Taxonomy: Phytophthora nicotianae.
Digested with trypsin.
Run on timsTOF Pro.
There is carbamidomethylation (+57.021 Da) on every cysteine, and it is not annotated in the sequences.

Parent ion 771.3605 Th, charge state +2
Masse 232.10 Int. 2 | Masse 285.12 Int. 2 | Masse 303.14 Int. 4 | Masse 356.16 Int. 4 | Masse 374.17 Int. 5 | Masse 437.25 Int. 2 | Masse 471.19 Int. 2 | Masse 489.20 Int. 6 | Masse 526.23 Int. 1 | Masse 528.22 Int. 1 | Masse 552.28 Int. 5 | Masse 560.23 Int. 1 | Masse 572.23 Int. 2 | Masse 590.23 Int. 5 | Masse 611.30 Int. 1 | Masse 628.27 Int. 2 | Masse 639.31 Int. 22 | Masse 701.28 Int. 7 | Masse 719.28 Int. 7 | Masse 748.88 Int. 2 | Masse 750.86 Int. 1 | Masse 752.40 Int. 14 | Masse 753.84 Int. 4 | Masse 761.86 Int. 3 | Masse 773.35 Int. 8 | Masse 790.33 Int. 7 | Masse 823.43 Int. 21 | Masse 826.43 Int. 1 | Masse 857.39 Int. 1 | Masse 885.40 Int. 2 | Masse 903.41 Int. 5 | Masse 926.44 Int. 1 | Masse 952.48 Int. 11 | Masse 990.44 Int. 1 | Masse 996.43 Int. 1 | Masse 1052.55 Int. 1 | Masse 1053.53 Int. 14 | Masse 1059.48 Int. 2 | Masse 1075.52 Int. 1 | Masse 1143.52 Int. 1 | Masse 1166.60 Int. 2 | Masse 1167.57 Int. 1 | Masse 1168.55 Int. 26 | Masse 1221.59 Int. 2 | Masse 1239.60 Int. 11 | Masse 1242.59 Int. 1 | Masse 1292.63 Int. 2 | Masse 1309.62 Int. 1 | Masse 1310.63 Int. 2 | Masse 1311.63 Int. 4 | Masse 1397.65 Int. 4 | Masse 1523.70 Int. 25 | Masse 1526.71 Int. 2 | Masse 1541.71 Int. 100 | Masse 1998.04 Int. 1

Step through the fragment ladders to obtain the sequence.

Neutral mass 1540.706 Da (precursor m/z 771.3605, 2+).

y series, read from the C-terminus, starting from water plus a proton (19.018):
y 437.25: +418.23 = a gap, left open
y 552.28: +115.03 = D
y 639.31: +87.03 = S
y 752.40: +113.09 = L/I
y 823.43: +71.03 = A
y 952.48: +129.05 = perhaps E
y 1053.53: +101.05 = T
y 1168.55: +115.02 = D
y 1239.60: +71.05 = A
y 1310.63: +71.03 = A
y 1397.65: +87.02 = S
Between the last y ion and the whole peptide (MH+): 144.06 = possibly G + S

We read the b series from the N-terminus, starting from a proton (1.007):
b 232.10: +231.09 = a gap, left open
b 374.17: +142.07 = perhaps A + A
b 489.20: +115.03 = D
b 590.23: +101.03 = T
b 719.28: +129.05 = perhaps E
b 790.33: +71.05 = A
b 903.41: +113.08 = L/I
b 990.44: +87.03 = S

That gives [gap 144.06]SAADT[gap 129.05]ALSD[gap 418.23]; these steps do not settle the rest. L is written for L/I.

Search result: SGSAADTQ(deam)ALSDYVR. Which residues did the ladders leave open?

144.06: SG, 144.053 by calculation
129.05: Q(deam), 129.043 by calculation
418.23: YVR, 418.233 by calculation
Calculated mass 1540.701 Da; observed 1540.706 Da.

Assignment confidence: firm, 99%
Fragment assignments: 232.10 = b3, 285.12 = b4-H2O, 356.16 = b5-H2O, 374.17 = b5, 437.25 = y3, 471.19 = b6-H2O, 489.20 = b6, 552.28 = y4, 572.23 = b7-H2O, 590.23 = b7, 611.30 = y11-H2O++, 639.31 = y5, 701.28 = b8-H2O, 719.28 = b8, 752.40 = y6, 790.33 = b9, 823.43 = y7, 885.40 = b10-H2O, 903.41 = b10, 952.48 = y8, 990.44 = b11, 1053.53 = y9, 1168.55 = y10, 1221.59 = y11-H2O, 1239.60 = y11, 1292.63 = y12-H2O, 1310.63 = y12, 1397.65 = y13, 1541.71 = p